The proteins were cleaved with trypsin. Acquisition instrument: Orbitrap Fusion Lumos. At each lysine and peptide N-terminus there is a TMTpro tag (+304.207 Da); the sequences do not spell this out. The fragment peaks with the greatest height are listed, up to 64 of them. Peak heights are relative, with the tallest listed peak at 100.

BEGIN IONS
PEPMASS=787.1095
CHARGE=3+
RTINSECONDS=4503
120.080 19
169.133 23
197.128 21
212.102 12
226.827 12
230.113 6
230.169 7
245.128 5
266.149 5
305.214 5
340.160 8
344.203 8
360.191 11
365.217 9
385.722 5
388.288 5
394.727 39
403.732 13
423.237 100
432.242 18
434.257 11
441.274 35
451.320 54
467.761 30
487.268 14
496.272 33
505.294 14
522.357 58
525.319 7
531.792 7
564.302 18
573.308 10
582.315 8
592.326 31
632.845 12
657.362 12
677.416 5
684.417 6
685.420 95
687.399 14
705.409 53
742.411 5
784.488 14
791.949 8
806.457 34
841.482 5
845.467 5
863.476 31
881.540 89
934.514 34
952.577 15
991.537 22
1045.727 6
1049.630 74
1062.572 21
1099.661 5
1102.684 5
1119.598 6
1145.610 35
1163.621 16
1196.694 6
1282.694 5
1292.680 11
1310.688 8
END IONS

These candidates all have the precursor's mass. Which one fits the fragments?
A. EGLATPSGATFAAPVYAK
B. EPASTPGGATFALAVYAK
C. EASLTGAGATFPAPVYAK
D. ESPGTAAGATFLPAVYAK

The answer is C. The b and y ion matches total 8 for A, 5 for B, 21 for C and 6 for D.

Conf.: 99%
Ions assigned: immonium F at 120.080 | int PV-CO at 169.133 | int PV at 197.128 | int TGA-H2O at 212.102 | int TGA at 230.113 | int FP at 245.128 | int PAP at 266.149 | tag ion at 305.214 | int PVY at 360.191 | int PAPV at 365.217 | b1 at 434.257 | y5^2 at 441.274 | y1 at 451.320 | b2 at 505.294 | y2 at 522.357 | y7^2 at 525.319 | b3 at 592.326 | a4 at 677.416 | y3 at 685.420 | b4-H2O at 687.399 | b4 at 705.409 | y4 at 784.488 | b5 at 806.457 | b6-H2O at 845.467 | b6 at 863.476 | y5 at 881.540 | b7 at 934.514 | y6 at 952.577 | b8 at 991.537 | y7 at 1049.630 | b9 at 1062.572 | b10-H2O at 1145.610 | b10 at 1163.621 | y8 at 1196.694 | a11 at 1282.694 | b11-H2O at 1292.680 | b11 at 1310.688